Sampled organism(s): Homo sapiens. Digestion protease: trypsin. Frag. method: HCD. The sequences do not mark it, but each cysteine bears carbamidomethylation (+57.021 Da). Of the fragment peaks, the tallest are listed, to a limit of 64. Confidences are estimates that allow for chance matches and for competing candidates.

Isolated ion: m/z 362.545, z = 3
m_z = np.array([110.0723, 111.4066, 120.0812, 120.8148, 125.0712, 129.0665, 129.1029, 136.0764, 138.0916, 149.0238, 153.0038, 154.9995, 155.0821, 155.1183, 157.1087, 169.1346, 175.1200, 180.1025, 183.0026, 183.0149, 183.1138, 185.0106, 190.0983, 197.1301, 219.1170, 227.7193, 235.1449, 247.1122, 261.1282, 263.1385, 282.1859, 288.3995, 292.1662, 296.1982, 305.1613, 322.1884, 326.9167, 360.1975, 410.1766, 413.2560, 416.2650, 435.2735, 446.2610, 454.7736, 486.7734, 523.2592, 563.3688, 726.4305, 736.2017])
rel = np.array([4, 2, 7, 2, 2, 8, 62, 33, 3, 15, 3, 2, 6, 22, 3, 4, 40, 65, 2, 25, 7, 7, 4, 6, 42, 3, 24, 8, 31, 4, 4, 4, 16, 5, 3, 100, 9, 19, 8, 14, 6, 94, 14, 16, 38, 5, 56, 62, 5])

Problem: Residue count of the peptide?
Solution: Its length is 8 residues.

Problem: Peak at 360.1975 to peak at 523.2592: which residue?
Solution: The gap equals 163.0617 and corresponds to tyrosine (Y), which has a residue mass of 163.0633.

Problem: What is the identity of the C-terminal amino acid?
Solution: It is arginine (R).

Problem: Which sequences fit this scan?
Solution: IM[Oxidation]VYKIFR (99%)

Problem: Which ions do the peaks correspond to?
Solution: 322.1884 y2; 435.2735 y3; 726.4305 y5; 563.3688 y4; 219.1170 internal M[Oxidation]V-CO; 175.1200 y1; 486.7734 y7^2+; 136.0764 imm Y; 261.1282 b2; 235.1449 internal VY-CO; 360.1975 b3; 292.1662 internal YK; 454.7736 y7-CH4SO^2+; 413.2560 y6^2+; 410.1766 internal M[Oxidation]VY; 247.1122 internal M[Oxidation]V; 120.0812 imm F; 197.1301 b2-CH4SO; 523.2592 b4; 296.1982 b3-CH4SO; 263.1385 internal VY; 282.1859 y4^2+; 305.1613 y2-NH3; 157.1087 y1-H2O

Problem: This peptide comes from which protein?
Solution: Mediator of RNA polymerase II transcription subunit 18 (MED18, Q9BUE0), residues 143 to 150.

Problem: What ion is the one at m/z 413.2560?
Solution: m/z 413.2560, ion y6^2+, the last 6 residues (VYKIFR), charge 2+.